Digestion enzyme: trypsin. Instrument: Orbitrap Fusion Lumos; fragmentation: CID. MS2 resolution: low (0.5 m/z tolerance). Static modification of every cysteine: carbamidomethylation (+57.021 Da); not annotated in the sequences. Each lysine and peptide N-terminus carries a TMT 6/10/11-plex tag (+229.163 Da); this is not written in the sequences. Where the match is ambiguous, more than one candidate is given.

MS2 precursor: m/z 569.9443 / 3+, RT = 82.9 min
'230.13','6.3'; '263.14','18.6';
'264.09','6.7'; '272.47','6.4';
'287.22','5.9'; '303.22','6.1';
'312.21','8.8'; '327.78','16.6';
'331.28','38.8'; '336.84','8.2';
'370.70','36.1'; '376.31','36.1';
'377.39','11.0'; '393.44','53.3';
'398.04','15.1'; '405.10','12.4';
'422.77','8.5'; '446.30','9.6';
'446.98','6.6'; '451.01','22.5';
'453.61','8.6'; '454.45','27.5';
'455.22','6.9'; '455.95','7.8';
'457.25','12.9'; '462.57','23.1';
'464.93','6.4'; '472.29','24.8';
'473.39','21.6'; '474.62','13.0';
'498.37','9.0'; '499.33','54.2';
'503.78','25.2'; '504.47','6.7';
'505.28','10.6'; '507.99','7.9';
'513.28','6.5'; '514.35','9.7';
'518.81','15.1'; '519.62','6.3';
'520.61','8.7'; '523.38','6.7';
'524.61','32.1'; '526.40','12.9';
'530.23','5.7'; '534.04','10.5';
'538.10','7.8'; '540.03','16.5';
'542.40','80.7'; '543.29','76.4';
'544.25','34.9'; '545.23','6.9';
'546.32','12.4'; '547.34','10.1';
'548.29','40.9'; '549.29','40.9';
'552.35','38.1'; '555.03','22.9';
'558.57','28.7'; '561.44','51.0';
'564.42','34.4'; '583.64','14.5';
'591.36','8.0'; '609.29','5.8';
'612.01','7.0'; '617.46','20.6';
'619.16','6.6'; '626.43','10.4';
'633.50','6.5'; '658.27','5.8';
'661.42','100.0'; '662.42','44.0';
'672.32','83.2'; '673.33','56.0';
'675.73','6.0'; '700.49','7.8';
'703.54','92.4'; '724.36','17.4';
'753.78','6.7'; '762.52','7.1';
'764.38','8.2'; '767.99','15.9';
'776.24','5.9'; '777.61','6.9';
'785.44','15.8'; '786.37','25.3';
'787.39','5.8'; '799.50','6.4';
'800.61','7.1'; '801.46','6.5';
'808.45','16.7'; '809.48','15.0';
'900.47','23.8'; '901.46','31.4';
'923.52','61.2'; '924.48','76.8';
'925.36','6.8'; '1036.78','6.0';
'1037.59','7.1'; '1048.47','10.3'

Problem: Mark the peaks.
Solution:
y2 +HR 312.21
y3 +C 472.29
y4 +A 543.29
y5 +E 672.32
y5++ 336.84
y6 +I 785.44
y6++ 393.44
y7 +D 900.47
y7++ 451.01
y8++ +F 524.61
b3 +ASC 548.29
b4 +L 661.42
b5 +F 808.45
b6 +D 923.52
b6++ 462.57
b7++ +I 518.81
b8++ +E 583.64
y4 M+1 544.25
b4 M+1 662.42

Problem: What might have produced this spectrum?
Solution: ASCLFDIEACHR
Assignment confidence: almost certain

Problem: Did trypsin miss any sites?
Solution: Missed cleavages: none.

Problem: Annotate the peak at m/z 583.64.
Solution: m/z 583.64: b8++, the first 8 residues (ASCLFDIE), charge 2+.

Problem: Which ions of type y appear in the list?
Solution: y2, y3, y4, y5, y6, y7 and y8.